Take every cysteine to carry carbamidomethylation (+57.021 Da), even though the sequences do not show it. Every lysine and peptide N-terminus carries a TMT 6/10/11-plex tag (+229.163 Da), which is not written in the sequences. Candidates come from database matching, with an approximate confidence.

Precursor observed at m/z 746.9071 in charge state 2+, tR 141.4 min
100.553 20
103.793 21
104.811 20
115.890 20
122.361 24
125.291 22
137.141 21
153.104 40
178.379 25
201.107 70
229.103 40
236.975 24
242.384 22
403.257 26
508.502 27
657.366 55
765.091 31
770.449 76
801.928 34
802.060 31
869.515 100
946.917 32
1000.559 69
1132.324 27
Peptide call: GPLCLVMVPMF
Conf.: 90%
PTMs: only the fixed ones
Chemical formula: C66[13C]4H114N13[15N]O15S3
Precursor error: +9.5 ppm
Explained intensity: 34%
Backbone bonds with an ion: 4 of 10
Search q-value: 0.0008
Measured neutral mass: 1491.800 Da
Residues the ladder does not order: G1-C4, V8-F11
Assigned peaks:
m/z 657.366: b4
m/z 770.449: b5
m/z 869.515: b6
m/z 1000.559: b7

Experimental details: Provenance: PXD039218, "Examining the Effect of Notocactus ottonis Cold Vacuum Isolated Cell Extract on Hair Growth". Proteolysis: trypsin. Fragment spectra were generated by HCD and measured on Q Exactive.